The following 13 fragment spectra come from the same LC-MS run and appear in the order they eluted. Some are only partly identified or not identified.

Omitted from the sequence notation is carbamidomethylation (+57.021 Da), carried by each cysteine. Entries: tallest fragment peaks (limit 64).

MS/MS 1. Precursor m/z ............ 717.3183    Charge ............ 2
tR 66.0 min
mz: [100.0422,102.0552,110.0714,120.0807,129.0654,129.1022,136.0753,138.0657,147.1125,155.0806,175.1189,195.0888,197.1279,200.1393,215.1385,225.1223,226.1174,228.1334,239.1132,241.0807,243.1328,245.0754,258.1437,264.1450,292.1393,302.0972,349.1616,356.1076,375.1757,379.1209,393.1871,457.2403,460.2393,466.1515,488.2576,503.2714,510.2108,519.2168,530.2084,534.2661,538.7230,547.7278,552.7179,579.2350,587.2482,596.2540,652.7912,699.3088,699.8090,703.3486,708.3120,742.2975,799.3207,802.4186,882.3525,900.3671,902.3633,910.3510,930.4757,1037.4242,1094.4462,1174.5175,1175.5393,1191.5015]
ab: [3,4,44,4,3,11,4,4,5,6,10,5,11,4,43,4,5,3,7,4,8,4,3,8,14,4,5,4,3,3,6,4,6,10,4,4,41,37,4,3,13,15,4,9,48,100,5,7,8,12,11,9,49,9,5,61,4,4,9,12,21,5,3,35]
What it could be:
  EEDEGAVAEAAWR selected as M+1, probability 0.45
Assignments: 175.1189 [y1] | 503.2714 [y4] | 703.3486 [y6] | 802.4186 [y7] | 930.4757 [y9] | 241.0807 [b2-H2O] | 356.1076 [b3-H2O] | 102.0552 [a1] | 708.3120 [prec-NH3 2+]

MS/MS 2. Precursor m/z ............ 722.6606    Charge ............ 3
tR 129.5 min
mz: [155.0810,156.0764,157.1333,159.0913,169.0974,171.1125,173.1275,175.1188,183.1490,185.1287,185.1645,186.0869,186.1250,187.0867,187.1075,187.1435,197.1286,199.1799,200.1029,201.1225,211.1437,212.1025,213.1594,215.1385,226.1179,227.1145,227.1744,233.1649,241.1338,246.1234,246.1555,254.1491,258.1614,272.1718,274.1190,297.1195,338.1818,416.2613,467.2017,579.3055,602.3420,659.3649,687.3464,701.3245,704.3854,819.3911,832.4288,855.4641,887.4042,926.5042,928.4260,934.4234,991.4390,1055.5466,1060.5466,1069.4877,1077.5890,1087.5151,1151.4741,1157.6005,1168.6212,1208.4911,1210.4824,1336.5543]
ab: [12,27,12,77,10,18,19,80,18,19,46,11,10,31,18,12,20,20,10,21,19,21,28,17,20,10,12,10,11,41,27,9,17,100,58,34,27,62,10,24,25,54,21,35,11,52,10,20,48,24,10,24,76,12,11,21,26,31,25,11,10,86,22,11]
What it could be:
  SWASALAAAQGCGDCGWGLAR selected as M+1, probability 0.99
Formula: C91H137N29O29S2 | Theoretical neutral mass: 2163.9578 Da | Intensity explained: 46% | Protein: Ceramide synthase 1 (Cers1, P27545) | Residues whose order the peaks leave open: S1-W2, A3-A7, G18-L19
Assignments: 175.1188 [y1] | 246.1555 [y2] | 416.2613 [y4] | 602.3420 [y5] | 659.3649 [y6] | 819.3911 [y7] | 934.4234 [y8] | 991.4390 [y9] | 1151.4741 [y10] | 1208.4911 [y11] | 1336.5543 [y12] | 274.1190 [b2] | 687.3464 [b7] | 246.1234 [a2] | 157.1333 [internal AL-CO] | 171.1125 [internal GL] | 185.1287 [internal AL] | 186.0869 [internal QG] | 200.1029 [internal AQ] | 159.0913 [imm(W)]

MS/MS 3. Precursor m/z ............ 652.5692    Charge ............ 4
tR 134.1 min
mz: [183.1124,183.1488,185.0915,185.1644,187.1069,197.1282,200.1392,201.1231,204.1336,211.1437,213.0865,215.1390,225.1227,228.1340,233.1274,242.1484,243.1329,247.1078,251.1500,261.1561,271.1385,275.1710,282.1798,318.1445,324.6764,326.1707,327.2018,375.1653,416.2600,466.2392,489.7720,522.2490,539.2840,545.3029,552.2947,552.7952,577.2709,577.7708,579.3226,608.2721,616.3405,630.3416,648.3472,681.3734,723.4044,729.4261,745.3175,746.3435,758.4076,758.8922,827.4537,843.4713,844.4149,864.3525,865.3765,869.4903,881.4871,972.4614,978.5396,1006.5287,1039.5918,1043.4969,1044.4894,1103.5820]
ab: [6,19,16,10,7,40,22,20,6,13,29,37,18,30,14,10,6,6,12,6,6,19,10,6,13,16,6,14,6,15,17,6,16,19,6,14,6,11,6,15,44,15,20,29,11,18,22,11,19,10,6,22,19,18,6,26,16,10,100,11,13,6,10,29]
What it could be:
  ELENLQHTVEELQAQVHSMDGAK selected as M+1, probability 0.85
Formula: C109H176N32O40S | Theoretical neutral mass: 2605.2442 Da | Intensity explained: 21% | Protein: GRIP1-associated protein 1 (Gripap1, Q8VD04) | Residues whose order the peaks leave open: E1-L2, E3-Q13, S18-D20, G21-K23
Assignments: 275.1710 [y3] | 608.2721 [y6] | 745.3175 [y7] | 844.4149 [y8] | 972.4614 [y9] | 1043.4969 [y10] | 522.2490 [y10 2+] | 243.1329 [b2] | 200.1392 [y2-H2O] | 201.1231 [y2-NH3] | 577.2709 [y11-H2O 2+] | 577.7708 [y11-NH3 2+] | 225.1227 [b2-H2O] | 215.1390 [a2]

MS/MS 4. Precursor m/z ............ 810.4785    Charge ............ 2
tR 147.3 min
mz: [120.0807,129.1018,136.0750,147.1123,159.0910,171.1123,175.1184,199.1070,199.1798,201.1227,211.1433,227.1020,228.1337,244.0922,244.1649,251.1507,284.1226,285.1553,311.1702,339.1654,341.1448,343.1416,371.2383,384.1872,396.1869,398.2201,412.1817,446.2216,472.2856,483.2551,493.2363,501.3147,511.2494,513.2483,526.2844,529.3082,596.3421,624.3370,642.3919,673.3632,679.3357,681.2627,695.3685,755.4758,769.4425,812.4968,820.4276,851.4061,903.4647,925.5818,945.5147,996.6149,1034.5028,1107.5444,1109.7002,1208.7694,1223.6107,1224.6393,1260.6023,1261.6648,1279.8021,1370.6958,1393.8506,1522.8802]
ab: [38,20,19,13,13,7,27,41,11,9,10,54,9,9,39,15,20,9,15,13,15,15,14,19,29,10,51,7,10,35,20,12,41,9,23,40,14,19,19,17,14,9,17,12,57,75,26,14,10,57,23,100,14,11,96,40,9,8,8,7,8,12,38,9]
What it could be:
  PEGGAVLALGLLGPVTR, probability 0.99
Formula: C73H126N20O21 | Theoretical neutral mass: 1618.9406 Da | Intensity explained: 62% | Protein: Intercellular adhesion molecule 5 (Icam5, Q60625) | Residues whose order the peaks leave open: P14-T16
Assignments: 175.1184 [y1] | 472.2856 [y4] | 529.3082 [y5] | 642.3919 [y6] | 755.4758 [y7] | 812.4968 [y8] | 925.5818 [y9] | 996.6149 [y10] | 1109.7002 [y11] | 1208.7694 [y12] | 1279.8021 [y13] | 1393.8506 [y15] | 1522.8802 [y16] | 227.1020 [b2] | 284.1226 [b3] | 341.1448 [b4] | 412.1817 [b5] | 511.2494 [b6] | 624.3370 [b7] | 695.3685 [b8] | 493.2363 [b6-H2O] | 199.1070 [a2] | 384.1872 [a5] | 483.2551 [a6] | 596.3421 [a7] | 171.1123 [internal AV] | 201.1227 [internal VT] | 228.1337 [internal GAV] | 244.0922 [internal EGG] | 285.1553 [internal GGAV]

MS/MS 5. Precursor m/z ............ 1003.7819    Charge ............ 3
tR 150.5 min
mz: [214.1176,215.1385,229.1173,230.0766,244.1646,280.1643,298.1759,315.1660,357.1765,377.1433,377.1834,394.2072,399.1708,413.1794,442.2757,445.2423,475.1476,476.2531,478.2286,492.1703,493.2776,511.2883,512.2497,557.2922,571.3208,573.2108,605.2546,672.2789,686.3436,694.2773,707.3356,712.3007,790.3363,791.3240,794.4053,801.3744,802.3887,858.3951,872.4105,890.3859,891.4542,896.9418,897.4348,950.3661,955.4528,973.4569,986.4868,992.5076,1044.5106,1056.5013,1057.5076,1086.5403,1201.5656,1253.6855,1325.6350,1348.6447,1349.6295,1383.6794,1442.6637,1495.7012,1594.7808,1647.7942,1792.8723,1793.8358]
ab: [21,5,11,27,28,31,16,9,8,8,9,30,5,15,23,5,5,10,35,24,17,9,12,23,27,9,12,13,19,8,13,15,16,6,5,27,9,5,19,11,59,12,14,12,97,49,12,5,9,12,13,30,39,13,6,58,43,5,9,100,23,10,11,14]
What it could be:
  DNFDIGEVCPWEVYDLTPGPM[Oxidation]PSEPK selected as M+1, probability 0.90
Formula: C134H194N30O45S2 | Theoretical neutral mass: 3007.3256 Da | Intensity explained: 37% | Protein: Metabotropic glycine receptor (Gpr158, Q8C419) | Residues whose order the peaks leave open: D1-N2, G6-E7, C9-L16, P20-M21, P22-E24, P25-K26
Assignments: 244.1646 [y2] | 557.2922 [y5] | 801.3744 [y7] | 858.3951 [y8] | 955.4528 [y9] | 478.2286 [y9 2+] | 1056.5013 [y10] | 230.0766 [b2] | 377.1433 [b3] | 492.1703 [b4] | 605.2546 [b5] | 791.3240 [b7] | 890.3859 [b8] | 794.4053 [y8-CH4SO] | 891.4542 [y9-CH4SO] | 992.5076 [y10-CH4SO] | 1383.6794 [y13-CH4SO] | 475.1476 [b4-NH3] | 399.1708 [internal PGPM[Oxidation]] | 413.1794 [internal PWE] | 512.2497 [internal PWEV] | 573.2108 [internal CPWE] | 790.3363 [internal PWEVYD] | 1057.5076 [y10 13C]

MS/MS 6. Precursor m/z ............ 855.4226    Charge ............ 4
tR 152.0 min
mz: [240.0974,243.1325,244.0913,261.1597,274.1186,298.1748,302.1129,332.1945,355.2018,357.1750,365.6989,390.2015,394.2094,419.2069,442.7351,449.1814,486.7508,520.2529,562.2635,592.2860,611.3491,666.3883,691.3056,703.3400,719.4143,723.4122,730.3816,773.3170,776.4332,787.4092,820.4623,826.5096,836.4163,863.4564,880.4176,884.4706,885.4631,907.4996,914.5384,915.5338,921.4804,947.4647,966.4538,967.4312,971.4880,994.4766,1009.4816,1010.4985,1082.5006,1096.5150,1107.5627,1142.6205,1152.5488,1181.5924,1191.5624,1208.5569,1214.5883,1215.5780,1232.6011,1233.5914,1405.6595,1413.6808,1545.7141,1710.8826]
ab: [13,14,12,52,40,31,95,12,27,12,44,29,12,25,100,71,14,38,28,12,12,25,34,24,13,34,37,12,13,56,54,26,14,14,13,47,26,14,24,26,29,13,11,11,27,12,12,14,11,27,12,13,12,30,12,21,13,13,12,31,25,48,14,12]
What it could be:
  DWFIEMPTESKKDEWGLAAPISPGPLTPM[Oxidation]R selected as M+3, probability 0.90
Formula: C155H235N37O46S2 | Theoretical neutral mass: 3414.6628 Da | Intensity explained: 57% | Protein: Microtubule-associated protein 2 (Map2, P20357) | Residues whose order the peaks leave open: D1-W2, M6-A18, A19-I21, P25-L26, P28-R30
Assignments: 419.2069 [y3] | 520.2529 [y4] | 730.3816 [y6] | 365.6989 [y6 2+] | 787.4092 [y7] | 394.2094 [y7 2+] | 884.4706 [y8] | 442.7351 [y8 2+] | 971.4880 [y9] | 302.1129 [b2] | 449.1814 [b3] | 562.2635 [b4] | 691.3056 [b5] | 1082.5006 [b18 2+] | 666.3883 [y6-CH4SO] | 723.4122 [y7-CH4SO] | 820.4623 [y8-CH4SO] | 907.4996 [y9-CH4SO] | 1214.5883 [b21-NH3 2+] | 274.1186 [a2] | 243.1325 [internal IE] | 261.1597 [internal FI] | 298.1748 [internal PIS] | 390.2015 [internal FIE]

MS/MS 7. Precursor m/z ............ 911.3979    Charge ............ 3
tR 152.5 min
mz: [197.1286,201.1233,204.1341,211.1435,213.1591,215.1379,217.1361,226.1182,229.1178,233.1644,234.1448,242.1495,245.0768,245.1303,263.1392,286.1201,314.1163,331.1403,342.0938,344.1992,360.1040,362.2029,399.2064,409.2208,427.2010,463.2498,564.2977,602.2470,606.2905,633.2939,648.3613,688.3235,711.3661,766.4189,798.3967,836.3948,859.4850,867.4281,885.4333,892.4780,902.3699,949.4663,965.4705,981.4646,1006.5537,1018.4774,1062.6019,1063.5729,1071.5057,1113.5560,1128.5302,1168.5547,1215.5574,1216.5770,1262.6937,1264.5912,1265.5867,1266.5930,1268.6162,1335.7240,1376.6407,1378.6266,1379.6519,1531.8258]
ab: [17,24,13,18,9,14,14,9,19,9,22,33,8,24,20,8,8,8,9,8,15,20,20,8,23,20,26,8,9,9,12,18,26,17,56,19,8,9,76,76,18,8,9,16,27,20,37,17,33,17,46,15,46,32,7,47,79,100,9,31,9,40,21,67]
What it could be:
  EDDFLNNAM[Oxidation]SSLYSGWSSFTTGASK selected as M+1, probability 0.70
  EDDFLNN[Deamidated]AM[Oxidation]SSLYSGWSSFTTGASK, probability 0.15
  EDDFLN[Deamidated]NAM[Oxidation]SSLYSGWSSFTTGASK, probability 0.15
The 1 Da shift has two readings: isotope or deamidation.
Protein: ADP-ribosylation factor GTPase-activating protein 1 (Arfgap1, Q9EPJ9)
Assignments (best match): 234.1448 [y2] | 362.2029 [y4] | 463.2498 [y5] | 564.2977 [y6] | 711.3661 [y7] | 798.3967 [y8] | 885.4333 [y9] | 1071.5057 [y10] | 1128.5302 [y11] | 1215.5574 [y12] | 1378.6266 [y13] | 245.0768 [b2] | 360.1040 [b3] | 342.0938 [b3-H2O] | 602.2470 [b5-H2O] | 331.1403 [internal SGW]

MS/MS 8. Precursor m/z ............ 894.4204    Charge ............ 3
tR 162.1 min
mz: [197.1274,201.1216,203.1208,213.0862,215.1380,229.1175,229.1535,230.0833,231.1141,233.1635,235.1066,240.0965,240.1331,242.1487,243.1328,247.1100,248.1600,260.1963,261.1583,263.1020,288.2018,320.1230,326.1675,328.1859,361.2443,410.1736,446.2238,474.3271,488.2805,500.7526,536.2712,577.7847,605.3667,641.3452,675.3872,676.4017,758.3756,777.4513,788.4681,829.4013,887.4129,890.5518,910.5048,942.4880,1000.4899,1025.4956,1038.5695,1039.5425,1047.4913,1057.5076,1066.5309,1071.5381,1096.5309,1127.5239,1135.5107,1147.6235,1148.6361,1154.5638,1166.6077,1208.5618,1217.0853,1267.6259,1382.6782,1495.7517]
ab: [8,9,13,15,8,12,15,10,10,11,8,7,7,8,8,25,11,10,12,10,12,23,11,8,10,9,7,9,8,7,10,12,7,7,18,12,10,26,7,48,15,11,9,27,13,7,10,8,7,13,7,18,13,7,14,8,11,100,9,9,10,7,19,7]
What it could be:
  VM[Oxidation]YMDEEHFFSVEQ[Deamidated]ITAMLLTK selected as M+2, probability 0.75
  VM[Oxidation]YMDEEHFFSVEQITAMLLTK selected as M+3, probability 0.15
The 1 Da shift has two readings: isotope or deamidation.
Protein: Heat shock protein 105 kDa (Hsph1, Q61699)
Assignments (best match): 248.1600 [y2] | 361.2443 [y3] | 474.3271 [y4] | 605.3667 [y5] | 676.4017 [y6] | 777.4513 [y7] | 247.1100 [b2] | 410.1736 [b3] | 229.1535 [y4-NH3 2+] | 1208.5618 [y20-NH3 2+]

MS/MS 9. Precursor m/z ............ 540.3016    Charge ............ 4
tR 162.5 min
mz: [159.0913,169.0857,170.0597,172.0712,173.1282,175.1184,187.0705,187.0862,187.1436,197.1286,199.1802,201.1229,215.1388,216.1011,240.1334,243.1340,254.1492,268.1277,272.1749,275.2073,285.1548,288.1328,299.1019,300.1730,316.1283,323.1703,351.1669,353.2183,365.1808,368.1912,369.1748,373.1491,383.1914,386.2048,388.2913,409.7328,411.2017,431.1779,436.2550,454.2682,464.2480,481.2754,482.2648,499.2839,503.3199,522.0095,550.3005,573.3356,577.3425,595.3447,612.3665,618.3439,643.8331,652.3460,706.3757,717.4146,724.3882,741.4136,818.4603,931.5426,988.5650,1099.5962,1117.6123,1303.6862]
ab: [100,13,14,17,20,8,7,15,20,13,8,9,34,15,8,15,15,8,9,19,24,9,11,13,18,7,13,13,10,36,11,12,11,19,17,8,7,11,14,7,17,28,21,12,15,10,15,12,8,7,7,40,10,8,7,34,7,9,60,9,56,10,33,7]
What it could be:
  NGLTLIELWEGLTVDDIKK selected as M+1, probability 0.99
Formula: C98H161N23O31 | Theoretical neutral mass: 2156.1729 Da | Intensity explained: 75% | Protein: Succinyl-CoA:3-ketoacid coenzyme A transferase 1, mitochondrial (Oxct1, Q9D0K2) | Residues whose order the peaks leave open: N1-G2
Assignments: 275.2073 [y2] | 388.2913 [y3] | 503.3199 [y4] | 618.3439 [y5] | 717.4146 [y6] | 818.4603 [y7] | 409.7328 [y7 2+] | 931.5426 [y8] | 988.5650 [y9] | 1117.6123 [y10] | 1303.6862 [y11] | 652.3460 [y11 2+] | 172.0712 [b2] | 285.1548 [b3] | 386.2048 [b4] | 499.2839 [b5] | 612.3665 [b6] | 741.4136 [b7] | 1099.5962 [y10-H2O] | 550.3005 [y10-H2O 2+] | 643.8331 [y11-NH3 2+] | 268.1277 [b3-NH3] | 368.1912 [b4-H2O] | 369.1748 [b4-NH3] | 481.2754 [b5-H2O] | 482.2648 [b5-NH3] | 595.3447 [b6-NH3] | 724.3882 [b7-NH3] | 173.1282 [internal TV-CO] | 187.0705 [internal EG] | 187.1436 [internal LT-CO] | 197.1286 [internal LT-H2O] | 201.1229 [internal TV] | 215.1388 [internal LT] | 243.1340 [internal IE] | 288.1328 [internal WE-CO] | 316.1283 [internal WE] | 373.1491 [internal WEG] | 431.1779 [internal TVDD] | 159.0913 [imm(W)]

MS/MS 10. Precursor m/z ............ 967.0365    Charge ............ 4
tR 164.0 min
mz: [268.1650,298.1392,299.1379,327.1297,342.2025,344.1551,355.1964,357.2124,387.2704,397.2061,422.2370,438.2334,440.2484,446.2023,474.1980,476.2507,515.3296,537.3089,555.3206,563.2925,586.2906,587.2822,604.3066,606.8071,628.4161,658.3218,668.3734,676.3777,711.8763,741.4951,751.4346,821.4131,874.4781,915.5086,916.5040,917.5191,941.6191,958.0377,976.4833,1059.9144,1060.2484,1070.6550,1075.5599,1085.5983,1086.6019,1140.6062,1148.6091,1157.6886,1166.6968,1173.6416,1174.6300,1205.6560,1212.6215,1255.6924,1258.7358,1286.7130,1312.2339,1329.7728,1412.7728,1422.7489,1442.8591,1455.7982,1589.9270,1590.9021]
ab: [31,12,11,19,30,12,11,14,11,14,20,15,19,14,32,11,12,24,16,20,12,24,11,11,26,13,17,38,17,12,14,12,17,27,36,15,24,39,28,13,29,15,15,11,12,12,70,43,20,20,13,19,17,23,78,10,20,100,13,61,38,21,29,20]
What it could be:
  ASVVESIPAVSTVITLPHVIAENIPLHVNADLPSFGR selected as M+2, probability 0.90
Formula: C175H284N46O52 | Theoretical neutral mass: 3862.0993 Da | Intensity explained: 32% | Protein: Trafficking protein particle complex subunit 11 (Trappc11, B2RXC1) | Residues whose order the peaks leave open: A1-V4, E5-I7, P8-V10, S11-V13, T15-L16, P17-I24, P25-L26, N29-D31, P33-R37
Assignments: 563.2925 [y5] | 676.3777 [y6] | 976.4833 [y9] | 1075.5599 [y10] | 1212.6215 [y11] | 606.8071 [y11 2+] | 1422.7489 [y13] | 711.8763 [y13 2+] | 1148.6091 [y21 2+] | 1255.6924 [y23 2+] | 1312.2339 [y24 2+] | 1455.7982 [y27 2+] | 1059.9144 [y30 3+] | 357.2124 [b4] | 668.3734 [b7-H2O] | 268.1650 [internal PAV] | 355.1964 [internal PAVS] | 397.2061 [internal ADLP] | 1060.2484 [y30 3+ 13C]

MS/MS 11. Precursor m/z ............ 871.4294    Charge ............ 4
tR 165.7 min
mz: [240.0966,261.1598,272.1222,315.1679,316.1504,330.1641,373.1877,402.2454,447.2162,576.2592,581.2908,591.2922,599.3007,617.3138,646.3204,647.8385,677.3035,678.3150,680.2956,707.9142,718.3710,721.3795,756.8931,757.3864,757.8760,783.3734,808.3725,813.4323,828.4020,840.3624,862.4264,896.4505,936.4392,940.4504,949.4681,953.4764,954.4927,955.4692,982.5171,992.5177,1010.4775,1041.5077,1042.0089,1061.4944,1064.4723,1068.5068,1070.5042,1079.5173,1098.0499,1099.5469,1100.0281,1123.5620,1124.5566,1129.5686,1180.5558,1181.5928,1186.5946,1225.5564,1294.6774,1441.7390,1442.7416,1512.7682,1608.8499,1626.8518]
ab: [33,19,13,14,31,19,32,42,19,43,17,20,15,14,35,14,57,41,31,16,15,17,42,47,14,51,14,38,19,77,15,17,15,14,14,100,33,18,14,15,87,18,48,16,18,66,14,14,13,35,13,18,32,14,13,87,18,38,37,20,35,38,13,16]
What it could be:
  FAPQFSGYQQQDSQELLAFILDGLHEDLNR selected as M+3, probability 0.85
Formula: C156H231N41O50 | Theoretical neutral mass: 3478.6793 Da | Intensity explained: 43% | Protein: Ubiquitin carboxyl-terminal hydrolase 4 (Usp4, P35123) | Residues whose order the peaks leave open: F1-F5, G7-Q11, D12-L16, E26-D27, L28-R30
Assignments: 402.2454 [y3] | 646.3204 [y5] | 783.3734 [y6] | 896.4505 [y7] | 953.4764 [y8] | 1068.5068 [y9] | 1181.5928 [y10] | 1294.6774 [y11] | 647.8385 [y11 2+] | 1441.7390 [y12] | 721.3795 [y12 2+] | 1512.7682 [y13] | 756.8931 [y13 2+] | 813.4323 [y14 2+] | 1099.5469 [y19 2+] | 591.2922 [b5] | 678.3150 [b6] | 936.4392 [y8-NH3] | 1608.8499 [y14-NH3] | 373.1877 [internal PQF] | 1442.7416 [y12 13C]

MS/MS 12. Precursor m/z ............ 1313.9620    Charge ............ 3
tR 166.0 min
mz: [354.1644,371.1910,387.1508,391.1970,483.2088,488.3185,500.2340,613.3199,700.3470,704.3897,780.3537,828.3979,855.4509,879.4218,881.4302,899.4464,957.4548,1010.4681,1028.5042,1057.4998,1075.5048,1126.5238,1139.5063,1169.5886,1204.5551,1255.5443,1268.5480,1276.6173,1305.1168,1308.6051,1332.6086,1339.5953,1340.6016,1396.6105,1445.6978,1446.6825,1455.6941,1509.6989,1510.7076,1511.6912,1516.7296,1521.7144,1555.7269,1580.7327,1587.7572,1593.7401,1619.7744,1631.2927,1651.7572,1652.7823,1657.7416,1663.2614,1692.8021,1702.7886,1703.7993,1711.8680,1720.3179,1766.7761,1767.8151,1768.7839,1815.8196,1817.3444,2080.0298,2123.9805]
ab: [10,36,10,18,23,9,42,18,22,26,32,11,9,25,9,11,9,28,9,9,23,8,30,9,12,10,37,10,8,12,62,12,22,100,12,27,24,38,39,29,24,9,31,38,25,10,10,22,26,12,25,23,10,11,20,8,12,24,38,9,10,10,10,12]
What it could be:
  LQEELSQAESTIDELKEQ[Deamidated]VDAALGAEEMVEM[Oxidation]LTDR selected as M+2, probability 0.90
Formula: C163H269N41O67S2 | Theoretical neutral mass: 3936.8344 Da | Intensity explained: 80% | Protein: Dynactin subunit 1 (Dctn1, O08788) | Residues whose order the peaks leave open: L1-E3, S10-I12, D13-L15, E17-V19, E30-L32, T33-R35
Assignments: 391.1970 [y3] | 780.3537 [y6] | 879.4218 [y7] | 1010.4681 [y8] | 1139.5063 [y9] | 1268.5480 [y10] | 1339.5953 [y11] | 1396.6105 [y12] | 1509.6989 [y13] | 1580.7327 [y14] | 1651.7572 [y15] | 1766.7761 [y16] | 2123.9805 [y19] | 1126.5238 [y20 2+] | 1305.1168 [y23 2+] | 1455.6941 [y26 2+] | 1555.7269 [y28 2+] | 1619.7744 [y29 2+] | 1663.2614 [y30 2+] | 371.1910 [b3] | 500.2340 [b4] | 613.3199 [b5] | 700.3470 [b6] | 828.3979 [b7] | 899.4464 [b8] | 1028.5042 [b9] | 1075.5048 [y9-CH4SO] | 1204.5551 [y10-CH4SO] | 1332.6086 [y12-CH4SO] | 1445.6978 [y13-CH4SO] | 1516.7296 [y14-CH4SO] | 1702.7886 [y16-CH4SO] | 1446.6825 [y26-H2O 2+] | 1511.6912 [y27-NH3 2+] | 1587.7572 [y29-CH4SO 2+] | 354.1644 [b3-NH3] | 483.2088 [b4-NH3] | 881.4302 [b8-H2O] | 1521.7144 [b28-NH3 2+] | 1815.8196 [b33-H2O 2+] | 387.1508 [internal QEE] | 1340.6016 [y11 13C] | 1510.7076 [y13 13C] | 1703.7993 [y16-CH4SO 13C]

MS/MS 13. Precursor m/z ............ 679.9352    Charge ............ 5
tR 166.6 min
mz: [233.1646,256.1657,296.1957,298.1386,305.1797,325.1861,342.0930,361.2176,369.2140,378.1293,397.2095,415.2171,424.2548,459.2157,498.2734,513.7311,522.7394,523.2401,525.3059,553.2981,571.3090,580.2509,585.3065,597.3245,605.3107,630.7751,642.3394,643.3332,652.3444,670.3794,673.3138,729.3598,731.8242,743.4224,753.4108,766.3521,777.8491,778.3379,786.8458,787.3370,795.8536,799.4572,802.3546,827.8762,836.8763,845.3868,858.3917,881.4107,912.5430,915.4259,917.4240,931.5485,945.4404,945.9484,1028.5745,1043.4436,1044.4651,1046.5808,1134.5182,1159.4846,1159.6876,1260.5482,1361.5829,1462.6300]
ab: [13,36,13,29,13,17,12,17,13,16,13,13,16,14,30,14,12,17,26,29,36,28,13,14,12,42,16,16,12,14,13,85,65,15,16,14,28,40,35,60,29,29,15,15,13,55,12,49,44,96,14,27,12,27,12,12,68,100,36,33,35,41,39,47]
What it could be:
  GVVESVVTIEDDFITVVQTTTDEGESGSHSVR selected as M+3, probability 0.99
Formula: C143H230N38O57 | Theoretical neutral mass: 3391.6267 Da | Intensity explained: 59% | Protein: Microtubule-associated protein 2 (Map2, P20357) | Residues whose order the peaks leave open: G1-V3, E4-V6, T8-I14, T15-V16, S30-R32
Assignments: 361.2176 [y3] | 498.2734 [y4] | 585.3065 [y5] | 642.3394 [y6] | 729.3598 [y7] | 858.3917 [y8] | 915.4259 [y9] | 1044.4651 [y10] | 522.7394 [y10 2+] | 1159.4846 [y11] | 580.2509 [y11 2+] | 1260.5482 [y12] | 630.7751 [y12 2+] | 1361.5829 [y13] | 1462.6300 [y14] | 731.8242 [y14 2+] | 795.8536 [y15 2+] | 845.3868 [y16 2+] | 945.4404 [y18 2+] | 256.1657 [b3] | 571.3090 [b6] | 670.3794 [b7] | 513.7311 [y10-H2O 2+] | 786.8458 [y15-H2O 2+] | 787.3370 [y15-NH3 2+] | 836.8763 [y16-NH3 2+] | 553.2981 [b6-H2O] | 753.4108 [b8-H2O] | 378.1293 [internal DDF] | 415.2171 [internal VVES] | 523.2401 [y10 2+ 13C] | 945.9484 [y18 2+ 13C]

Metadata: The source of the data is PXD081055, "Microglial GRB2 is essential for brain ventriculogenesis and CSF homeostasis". Material from Mus musculus was analysed. The study asks how loss of the adaptor protein GRB2 in microglia affects brain development and cerebrospinal fluid homeostasis. Whole brains from control (Grb2 fl/fl) mice and hydrocephalic mice with microglia-specific Grb2 deletion (Cx3cr1-Cre Grb2 fl/fl) were compared by label-free proteomics. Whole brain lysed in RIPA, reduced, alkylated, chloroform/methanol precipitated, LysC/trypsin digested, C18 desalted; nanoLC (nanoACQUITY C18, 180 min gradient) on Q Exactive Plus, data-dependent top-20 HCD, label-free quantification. Recorded for this sample: material: whole brain; genotype: wild type (Grb2 fl/fl control). The proteins underwent trypsin digestion. Precursors were fragmented using HCD; instrument: Q Exactive Plus.